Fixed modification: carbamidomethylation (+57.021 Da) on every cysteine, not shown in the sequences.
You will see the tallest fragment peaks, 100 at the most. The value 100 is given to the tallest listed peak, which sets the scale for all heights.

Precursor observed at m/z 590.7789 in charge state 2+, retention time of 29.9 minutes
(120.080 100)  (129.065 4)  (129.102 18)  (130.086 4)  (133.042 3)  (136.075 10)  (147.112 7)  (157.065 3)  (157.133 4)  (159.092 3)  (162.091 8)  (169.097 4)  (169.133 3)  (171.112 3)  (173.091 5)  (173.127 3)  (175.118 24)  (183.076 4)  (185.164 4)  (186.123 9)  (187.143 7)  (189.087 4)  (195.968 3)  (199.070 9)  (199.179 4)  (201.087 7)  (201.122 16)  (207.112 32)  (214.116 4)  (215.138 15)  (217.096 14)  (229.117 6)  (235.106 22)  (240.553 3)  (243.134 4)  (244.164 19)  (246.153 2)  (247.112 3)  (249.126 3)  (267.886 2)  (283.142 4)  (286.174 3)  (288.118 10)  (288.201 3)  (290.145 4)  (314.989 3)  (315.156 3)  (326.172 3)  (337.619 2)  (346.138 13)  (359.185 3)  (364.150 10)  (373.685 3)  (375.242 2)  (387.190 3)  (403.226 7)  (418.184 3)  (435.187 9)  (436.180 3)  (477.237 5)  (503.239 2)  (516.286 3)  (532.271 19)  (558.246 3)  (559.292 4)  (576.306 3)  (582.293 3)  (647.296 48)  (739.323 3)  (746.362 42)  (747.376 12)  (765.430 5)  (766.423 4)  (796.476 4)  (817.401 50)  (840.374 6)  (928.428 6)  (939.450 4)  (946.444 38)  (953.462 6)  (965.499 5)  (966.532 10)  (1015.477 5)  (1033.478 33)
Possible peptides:
1) FSEAVDELDR (confident, 99%)
Precursor mass error: +2.1 ppm
Matched intensity: 67%
Cleavages seen: 9 of 9
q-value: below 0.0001
Organism: Caenorhabditis elegans
Precursor neutral mass: 1179.543 Da
Stretches of unproven order: none
Annotation: 175.118 = y1 +R, 290.145 = y2 +D, 403.226 = y3 +L, 532.271 = y4 +E, 647.296 = y5 +D, 746.362 = y6 +V, 373.685 = y6²⁺, 817.401 = y7 +A, 946.444 = y8 +E, 1033.478 = y9 +S, 235.106 = b2 +FS, 364.150 = b3 +E, 435.187 = b4 +A, 928.428 = y8-H2O, 1015.477 = y9-H2O, 217.096 = b2-H2O, 346.138 = b3-H2O, 207.112 = a2, 171.112 = AV internal, 173.091 = EA-CO internal, 183.076 = EA-H2O internal, 201.087 = EA internal, 201.122 = LD-CO internal, 215.138 = EL-CO internal, 229.117 = LD internal, 243.134 = EL internal, 288.118 = SEA internal, 120.080 = imm. F

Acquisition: Sample source (organism): Caenorhabditis elegans. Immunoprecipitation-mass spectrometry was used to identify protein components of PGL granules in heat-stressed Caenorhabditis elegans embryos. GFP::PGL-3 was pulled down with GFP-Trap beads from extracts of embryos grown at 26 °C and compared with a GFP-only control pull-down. Digestion protease: trypsin. Run on Orbitrap Exploris 480, fragmented with HCD.